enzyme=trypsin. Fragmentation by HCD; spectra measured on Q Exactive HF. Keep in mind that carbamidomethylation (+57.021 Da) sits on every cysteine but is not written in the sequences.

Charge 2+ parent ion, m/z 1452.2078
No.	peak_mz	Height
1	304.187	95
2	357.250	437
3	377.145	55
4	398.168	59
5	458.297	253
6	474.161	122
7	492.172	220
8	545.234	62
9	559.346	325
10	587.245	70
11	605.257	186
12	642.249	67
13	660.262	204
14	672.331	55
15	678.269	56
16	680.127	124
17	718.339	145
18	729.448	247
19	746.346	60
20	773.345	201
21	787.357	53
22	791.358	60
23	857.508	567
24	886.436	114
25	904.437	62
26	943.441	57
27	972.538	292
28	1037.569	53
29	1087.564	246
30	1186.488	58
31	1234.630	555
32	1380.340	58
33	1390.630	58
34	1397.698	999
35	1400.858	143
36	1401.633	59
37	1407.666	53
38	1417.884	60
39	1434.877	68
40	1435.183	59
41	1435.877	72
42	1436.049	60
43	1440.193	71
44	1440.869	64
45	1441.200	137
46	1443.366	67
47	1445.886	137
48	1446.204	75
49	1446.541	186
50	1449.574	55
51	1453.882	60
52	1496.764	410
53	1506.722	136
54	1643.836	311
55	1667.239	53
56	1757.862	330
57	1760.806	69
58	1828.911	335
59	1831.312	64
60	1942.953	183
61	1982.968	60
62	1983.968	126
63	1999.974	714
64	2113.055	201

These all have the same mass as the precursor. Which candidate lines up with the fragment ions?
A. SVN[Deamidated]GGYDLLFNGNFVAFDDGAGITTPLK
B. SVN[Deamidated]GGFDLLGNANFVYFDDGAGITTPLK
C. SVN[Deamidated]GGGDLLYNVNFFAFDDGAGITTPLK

B - SVN[Deamidated]GGFDLLGNANFVYFDDGAGITTPLK.

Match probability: 0.90
Interpreted peaks:
357.250: y3
377.145: int. N[Deamidated]GGF
398.168: b5-H2O
458.297: y4
545.234: b6-H2O
559.346: y5
660.262: b7-H2O
678.269: b7
729.448: y7
773.345: b8-H2O
791.358: b8
857.508: y9
886.436: b9-H2O
904.437: b9
972.538: y10
1087.564: y11
1234.630: y12
1390.630: b14-NH3
1397.698: y13
1407.666: b14
1496.764: y14
1506.722: b15
1643.836: y15
1757.862: y16
1828.911: y17
1942.953: y18
1999.974: y19
2113.055: y20